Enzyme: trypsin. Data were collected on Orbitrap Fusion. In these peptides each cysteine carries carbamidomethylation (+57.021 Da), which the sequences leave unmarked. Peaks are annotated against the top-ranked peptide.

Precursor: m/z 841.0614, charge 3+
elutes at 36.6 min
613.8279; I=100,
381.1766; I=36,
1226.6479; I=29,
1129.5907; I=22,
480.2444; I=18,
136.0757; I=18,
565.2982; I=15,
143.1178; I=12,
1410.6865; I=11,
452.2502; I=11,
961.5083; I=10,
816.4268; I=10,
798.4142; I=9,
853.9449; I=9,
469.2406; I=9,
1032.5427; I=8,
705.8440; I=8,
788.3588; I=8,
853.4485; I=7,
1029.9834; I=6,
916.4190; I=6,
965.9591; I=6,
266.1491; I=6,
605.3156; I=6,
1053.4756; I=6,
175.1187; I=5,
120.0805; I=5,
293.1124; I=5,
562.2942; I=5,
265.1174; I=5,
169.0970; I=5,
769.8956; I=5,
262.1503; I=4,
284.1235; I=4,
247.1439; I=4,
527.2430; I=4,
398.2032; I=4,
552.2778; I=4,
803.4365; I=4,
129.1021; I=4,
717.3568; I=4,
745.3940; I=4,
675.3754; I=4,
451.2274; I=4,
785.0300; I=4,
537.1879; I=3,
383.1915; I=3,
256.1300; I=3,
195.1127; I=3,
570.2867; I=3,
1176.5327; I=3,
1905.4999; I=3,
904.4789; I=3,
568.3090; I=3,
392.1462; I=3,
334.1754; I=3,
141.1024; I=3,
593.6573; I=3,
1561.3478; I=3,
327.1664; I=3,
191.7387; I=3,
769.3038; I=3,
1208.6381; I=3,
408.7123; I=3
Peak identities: 120.0805 [immonium F]; 136.0757 [immonium Y]; 143.1178 [a2]; 175.1187 [y1]; 334.1754 [b3]; 527.2430 [y8^2]; 705.8440 [y11^2]; 769.8956 [y12^2]; 788.3588 [y6]; 916.4190 [y7]; 1029.9834 [y16^2]; 1053.4756 [y8]; 1410.6865 [y11]
Possible identities:
#1 AVYEEDFEKPFLHQSSEFYR (90%)
Calculated monoisotopic mass: 2520.1598 Da; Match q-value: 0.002; Precursor neutral mass: 2520.162 Da